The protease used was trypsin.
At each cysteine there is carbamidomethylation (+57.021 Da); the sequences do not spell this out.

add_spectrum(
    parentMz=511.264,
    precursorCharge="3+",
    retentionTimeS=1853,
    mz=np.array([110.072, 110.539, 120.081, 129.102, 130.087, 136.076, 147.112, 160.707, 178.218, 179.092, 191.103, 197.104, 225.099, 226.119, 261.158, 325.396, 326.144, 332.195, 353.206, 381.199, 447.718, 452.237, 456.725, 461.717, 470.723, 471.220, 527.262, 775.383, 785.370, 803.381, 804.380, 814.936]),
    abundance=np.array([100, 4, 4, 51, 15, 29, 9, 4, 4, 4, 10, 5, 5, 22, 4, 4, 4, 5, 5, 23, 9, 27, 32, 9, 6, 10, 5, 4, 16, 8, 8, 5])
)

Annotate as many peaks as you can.
y1 147.112; y2 261.158; y3 332.195; b3 381.199; b3++ 191.103; b4 452.237; b7 803.381; b8++ 470.723; b9++ 527.262; y1-H2O 129.102; y1-NH3 130.087; b7-H2O 785.370; b8-H2O++ 461.717; a3 353.206; a7 775.383; int SH-CO 197.104; int SH 225.099; int TSH 326.144; H immonium 110.072; F immonium 120.081; Y immonium 136.076; b7 13C 804.380

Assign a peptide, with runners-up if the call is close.
RSHAYTSHLFANK
Estimated confidence: 99%
Alternatives: -